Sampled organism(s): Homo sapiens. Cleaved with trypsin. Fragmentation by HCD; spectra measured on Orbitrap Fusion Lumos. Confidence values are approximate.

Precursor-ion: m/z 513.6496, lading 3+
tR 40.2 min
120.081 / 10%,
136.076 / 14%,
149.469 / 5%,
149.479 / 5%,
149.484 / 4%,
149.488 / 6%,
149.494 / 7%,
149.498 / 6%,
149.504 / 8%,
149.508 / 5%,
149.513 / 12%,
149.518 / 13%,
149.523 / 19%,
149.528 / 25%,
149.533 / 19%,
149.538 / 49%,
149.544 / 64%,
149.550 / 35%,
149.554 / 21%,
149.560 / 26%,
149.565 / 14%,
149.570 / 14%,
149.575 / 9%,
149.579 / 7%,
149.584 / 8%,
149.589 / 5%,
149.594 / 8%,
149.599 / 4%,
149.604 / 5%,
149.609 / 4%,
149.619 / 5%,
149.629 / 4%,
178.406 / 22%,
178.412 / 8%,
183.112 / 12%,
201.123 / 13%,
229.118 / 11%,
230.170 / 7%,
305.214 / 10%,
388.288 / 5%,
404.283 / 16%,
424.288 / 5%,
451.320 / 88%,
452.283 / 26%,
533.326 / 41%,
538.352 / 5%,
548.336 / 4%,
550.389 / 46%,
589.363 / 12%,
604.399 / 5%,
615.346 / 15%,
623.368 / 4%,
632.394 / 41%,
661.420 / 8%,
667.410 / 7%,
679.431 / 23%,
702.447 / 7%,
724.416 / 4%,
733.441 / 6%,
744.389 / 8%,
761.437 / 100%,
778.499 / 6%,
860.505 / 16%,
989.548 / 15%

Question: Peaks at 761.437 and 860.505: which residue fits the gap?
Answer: The step is 99.068; valine (V) has residue mass 99.068 and matches it.

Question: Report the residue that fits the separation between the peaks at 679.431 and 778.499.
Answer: Measured gap 99.068 versus residue mass 99.068: a match to valine (V).

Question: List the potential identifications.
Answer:
- (tmtpro)-VEVEVEVK(tmtpro) - 0.99

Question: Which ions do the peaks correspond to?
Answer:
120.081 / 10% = unassigned,
136.076 / 14% = unassigned,
149.469 / 5% = unassigned,
149.479 / 5% = unassigned,
149.484 / 4% = unassigned,
149.488 / 6% = unassigned,
149.494 / 7% = unassigned,
149.498 / 6% = unassigned,
149.504 / 8% = unassigned,
149.508 / 5% = unassigned,
149.513 / 12% = unassigned,
149.518 / 13% = unassigned,
149.523 / 19% = unassigned,
149.528 / 25% = unassigned,
149.533 / 19% = unassigned,
149.538 / 49% = unassigned,
149.544 / 64% = unassigned,
149.550 / 35% = unassigned,
149.554 / 21% = unassigned,
149.560 / 26% = unassigned,
149.565 / 14% = unassigned,
149.570 / 14% = unassigned,
149.575 / 9% = unassigned,
149.579 / 7% = unassigned,
149.584 / 8% = unassigned,
149.589 / 5% = unassigned,
149.594 / 8% = unassigned,
149.599 / 4% = unassigned,
149.604 / 5% = unassigned,
149.609 / 4% = unassigned,
149.619 / 5% = unassigned,
149.629 / 4% = unassigned,
178.406 / 22% = unassigned,
178.412 / 8% = unassigned,
183.112 / 12% = unassigned,
201.123 / 13% = unassigned,
229.118 / 11% = unassigned,
230.170 / 7% = unassigned,
305.214 / 10% = whole tag,
388.288 / 5% = unassigned,
404.283 / 16% = b1,
424.288 / 5% = unassigned,
451.320 / 88% = y1,
452.283 / 26% = unassigned,
533.326 / 41% = b2,
538.352 / 5% = unassigned,
548.336 / 4% = unassigned,
550.389 / 46% = y2,
589.363 / 12% = unassigned,
604.399 / 5% = a3,
615.346 / 15% = unassigned,
623.368 / 4% = unassigned,
632.394 / 41% = b3,
661.420 / 8% = y3-H2O,
667.410 / 7% = unassigned,
679.431 / 23% = y3,
702.447 / 7% = unassigned,
724.416 / 4% = unassigned,
733.441 / 6% = a4,
744.389 / 8% = unassigned,
761.437 / 100% = b4,
778.499 / 6% = y4,
860.505 / 16% = b5,
989.548 / 15% = b6